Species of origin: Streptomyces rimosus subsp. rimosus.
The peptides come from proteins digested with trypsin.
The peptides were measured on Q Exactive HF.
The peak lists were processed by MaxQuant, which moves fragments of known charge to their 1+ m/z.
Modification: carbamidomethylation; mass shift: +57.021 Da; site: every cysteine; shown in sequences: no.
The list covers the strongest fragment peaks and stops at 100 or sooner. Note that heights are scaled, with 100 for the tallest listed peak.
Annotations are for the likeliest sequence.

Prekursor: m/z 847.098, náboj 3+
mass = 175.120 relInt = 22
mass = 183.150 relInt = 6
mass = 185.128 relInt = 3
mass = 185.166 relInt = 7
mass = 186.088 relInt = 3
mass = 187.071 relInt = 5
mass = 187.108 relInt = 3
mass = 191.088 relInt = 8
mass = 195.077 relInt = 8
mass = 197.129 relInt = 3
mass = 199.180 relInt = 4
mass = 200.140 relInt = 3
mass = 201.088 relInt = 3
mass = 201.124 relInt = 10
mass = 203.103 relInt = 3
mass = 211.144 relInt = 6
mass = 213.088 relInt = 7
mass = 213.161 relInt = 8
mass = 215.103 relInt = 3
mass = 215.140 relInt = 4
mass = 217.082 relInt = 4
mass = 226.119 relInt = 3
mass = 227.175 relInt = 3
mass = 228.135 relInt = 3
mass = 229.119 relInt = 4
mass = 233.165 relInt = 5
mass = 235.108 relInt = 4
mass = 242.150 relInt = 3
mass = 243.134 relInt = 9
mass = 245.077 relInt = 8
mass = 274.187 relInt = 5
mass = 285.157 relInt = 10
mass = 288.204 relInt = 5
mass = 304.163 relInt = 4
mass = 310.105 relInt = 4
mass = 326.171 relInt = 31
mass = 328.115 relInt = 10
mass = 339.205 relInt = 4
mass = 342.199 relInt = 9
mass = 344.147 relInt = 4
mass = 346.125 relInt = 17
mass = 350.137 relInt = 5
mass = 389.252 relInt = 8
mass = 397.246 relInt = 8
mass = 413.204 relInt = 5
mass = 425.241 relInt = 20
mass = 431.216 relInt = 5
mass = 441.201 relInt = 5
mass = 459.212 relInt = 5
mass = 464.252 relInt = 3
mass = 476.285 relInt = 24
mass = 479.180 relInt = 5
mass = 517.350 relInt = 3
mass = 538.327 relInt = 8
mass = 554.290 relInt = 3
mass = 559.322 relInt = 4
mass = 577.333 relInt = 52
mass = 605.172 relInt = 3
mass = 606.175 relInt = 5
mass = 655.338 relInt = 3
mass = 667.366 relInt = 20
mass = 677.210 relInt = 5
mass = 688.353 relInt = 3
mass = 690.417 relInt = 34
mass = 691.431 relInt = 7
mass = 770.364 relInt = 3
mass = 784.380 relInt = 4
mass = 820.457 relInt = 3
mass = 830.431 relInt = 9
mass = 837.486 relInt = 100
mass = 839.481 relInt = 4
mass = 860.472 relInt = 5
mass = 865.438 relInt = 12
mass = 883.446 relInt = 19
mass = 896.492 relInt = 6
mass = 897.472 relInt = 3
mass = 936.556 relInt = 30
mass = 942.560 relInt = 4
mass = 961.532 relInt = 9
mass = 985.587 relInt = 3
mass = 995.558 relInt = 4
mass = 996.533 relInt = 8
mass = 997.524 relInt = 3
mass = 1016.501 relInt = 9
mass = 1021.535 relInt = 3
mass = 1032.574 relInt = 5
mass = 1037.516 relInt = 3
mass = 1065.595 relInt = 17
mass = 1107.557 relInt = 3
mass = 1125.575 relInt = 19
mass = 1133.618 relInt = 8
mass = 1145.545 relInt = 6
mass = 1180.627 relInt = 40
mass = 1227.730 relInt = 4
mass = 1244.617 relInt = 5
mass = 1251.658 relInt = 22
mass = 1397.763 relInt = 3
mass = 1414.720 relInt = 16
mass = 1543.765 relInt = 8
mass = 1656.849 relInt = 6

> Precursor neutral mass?
With 1.00728 as the proton mass, (m/z − 1.00728) × 3 = 2538.272 Da.

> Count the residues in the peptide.
Peptide length = 22 residues.

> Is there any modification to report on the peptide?
Nope.

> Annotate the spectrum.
[(175.120, "y1 +R"), (288.204, "y2 +L"), (389.252, "y3 +T"), (476.285, "y4 +S"), (577.333, "y5 +T"), (690.417, "y6 +L"), (837.486, "y7 +F"), (936.556, "y8 +V"), (1065.595, "y9 +E"), (1180.627, "y10 +D"), (1251.658, "y11 +A"), (1414.720, "y12 +Y"), (1543.765, "y13 +E"), (1656.849, "y14 +L"), (346.125, "b3 +ETD"), (459.212, "b4 +L"), (784.380, "b7 +PLD"), (883.446, "b8 +V"), (996.533, "b9 +L"), (1125.575, "b10 +E"), (559.322, "y5-H2O"), (820.457, "y7-NH3"), (213.088, "b2-H2O"), (328.115, "b3-H2O"), (441.201, "b4-H2O"), (865.438, "b8-H2O"), (1107.557, "b10-H2O"), (203.103, "a2"), (431.216, "a4"), (183.150, "internal LP-CO"), (185.166, "internal VL-CO"), (187.071, "internal AD"), (187.108, "internal DV-CO"), (197.129, "internal LT-H2O"), (201.124, "internal DL-CO"), (211.144, "internal LP"), (213.161, "internal VL"), (215.103, "internal DV"), (215.140, "internal LT"), (217.082, "internal TD"), (229.119, "internal DL"), (235.108, "internal YA"), (243.134, "internal LE"), (245.077, "internal DE"), (326.171, "internal DLP"), (344.147, "internal DEV"), (350.137, "internal YAD"), (425.241, "internal PLDV"), (479.180, "internal EYAD"), (538.327, "internal PLDVL"), (667.366, "internal PLDVLE")]

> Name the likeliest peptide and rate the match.
ETDLPLDVLEYADEVFLTSTLR
P(correct): 99%
Lower-ranked matches: none

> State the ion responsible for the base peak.
Ion: y7. m/z: 837.486. Corresponds to the last 7 residues (FLTSTLR), charge 1+.

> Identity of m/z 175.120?
Ion y1 is the peak at m/z 175.120: the last residue (R), charge 1+.

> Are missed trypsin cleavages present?
Missed cleavages: none.

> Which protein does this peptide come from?
aminodeoxychorismate lyase (dat2, A0ABY3ZA36), residues 214 to 235.